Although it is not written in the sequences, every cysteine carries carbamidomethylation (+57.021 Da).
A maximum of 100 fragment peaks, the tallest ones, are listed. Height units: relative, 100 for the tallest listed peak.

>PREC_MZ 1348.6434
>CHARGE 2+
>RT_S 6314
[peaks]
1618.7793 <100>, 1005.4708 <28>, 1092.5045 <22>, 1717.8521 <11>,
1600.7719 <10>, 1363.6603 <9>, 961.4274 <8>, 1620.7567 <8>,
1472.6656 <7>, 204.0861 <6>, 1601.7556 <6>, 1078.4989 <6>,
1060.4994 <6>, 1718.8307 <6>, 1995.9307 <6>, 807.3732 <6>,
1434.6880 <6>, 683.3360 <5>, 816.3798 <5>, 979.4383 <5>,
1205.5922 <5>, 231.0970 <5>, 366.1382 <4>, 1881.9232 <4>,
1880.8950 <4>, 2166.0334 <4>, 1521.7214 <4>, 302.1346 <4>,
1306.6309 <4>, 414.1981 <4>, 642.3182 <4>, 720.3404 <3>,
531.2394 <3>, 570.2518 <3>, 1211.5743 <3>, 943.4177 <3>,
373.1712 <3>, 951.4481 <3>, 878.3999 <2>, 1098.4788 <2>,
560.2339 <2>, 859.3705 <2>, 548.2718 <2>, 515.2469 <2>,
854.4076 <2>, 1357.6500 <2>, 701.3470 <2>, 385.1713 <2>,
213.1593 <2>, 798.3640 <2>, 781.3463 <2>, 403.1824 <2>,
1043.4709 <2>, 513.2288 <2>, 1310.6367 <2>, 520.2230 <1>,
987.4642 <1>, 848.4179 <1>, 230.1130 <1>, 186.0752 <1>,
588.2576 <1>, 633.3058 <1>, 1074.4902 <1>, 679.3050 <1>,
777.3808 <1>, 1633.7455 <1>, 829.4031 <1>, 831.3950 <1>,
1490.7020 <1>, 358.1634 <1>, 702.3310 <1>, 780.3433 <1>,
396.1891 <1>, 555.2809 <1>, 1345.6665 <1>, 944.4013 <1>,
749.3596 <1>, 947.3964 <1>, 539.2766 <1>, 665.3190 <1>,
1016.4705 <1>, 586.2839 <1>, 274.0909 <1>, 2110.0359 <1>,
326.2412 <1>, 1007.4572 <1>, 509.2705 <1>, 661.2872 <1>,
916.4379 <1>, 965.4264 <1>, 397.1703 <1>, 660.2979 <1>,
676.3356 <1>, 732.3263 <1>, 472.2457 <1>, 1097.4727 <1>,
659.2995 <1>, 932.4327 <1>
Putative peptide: TEATQGLDYVPSAGTISPTSSLEEDK [0.99]
Modifications: none | Chemical formula: C114H182N28O47 | Calculated monoisotopic mass: 2695.2712 Da | Precursor error: +0.4 ppm | Intensity explained: 74% | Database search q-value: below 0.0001 | Protein: Microtubule-associated protein 1A (Map1a, Q9QYR6) | Taxon: Mus musculus | Observed mass: 2695.272 Da | Stretches of unproven order: T1-E2, P18-T19, E23-K26
Annotated peaks: int. TQ (230.1130), b2 (231.0970), b3 (302.1346), y3-H2O (373.1712), b4-H2O (385.1713), b4 (403.1824), int. QGLD (414.1981), b5-H2O (513.2288), y4 (520.2230), b5 (531.2394), b6-H2O (570.2518), b6 (588.2576), y5 (633.3058), b7-H2O (683.3360), b7 (701.3470), y6-H2O (702.3310), y6 (720.3404), b8-H2O (798.3640), y7 (807.3732), b8 (816.3798), y18-NH3^2+ (932.4327), b9-H2O (961.4274), b9 (979.4383), y9-H2O (987.4642), y9 (1005.4708), b10-H2O (1060.4994), y10-H2O (1074.4902), b10 (1078.4989), y10 (1092.5045), y11 (1205.5922), y12 (1306.6309), y13-H2O (1345.6665), y13 (1363.6603), y14 (1434.6880), y15 (1521.7214), y16-H2O (1600.7719), y16-NH3 (1601.7556), y16 (1618.7793), y17 (1717.8521), y18 (1880.8950), y19 (1995.9307), y21 (2166.0334)

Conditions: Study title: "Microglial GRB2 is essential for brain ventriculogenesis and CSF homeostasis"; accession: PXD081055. Species of origin: Mus musculus. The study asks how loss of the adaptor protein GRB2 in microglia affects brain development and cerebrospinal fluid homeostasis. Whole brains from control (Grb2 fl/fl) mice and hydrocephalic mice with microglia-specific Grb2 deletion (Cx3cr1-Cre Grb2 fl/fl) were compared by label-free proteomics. Experimental condition: material: whole brain; genotype: wild type (Grb2 fl/fl control). The digestion used trypsin. Instrument: Q Exactive Plus, HCD.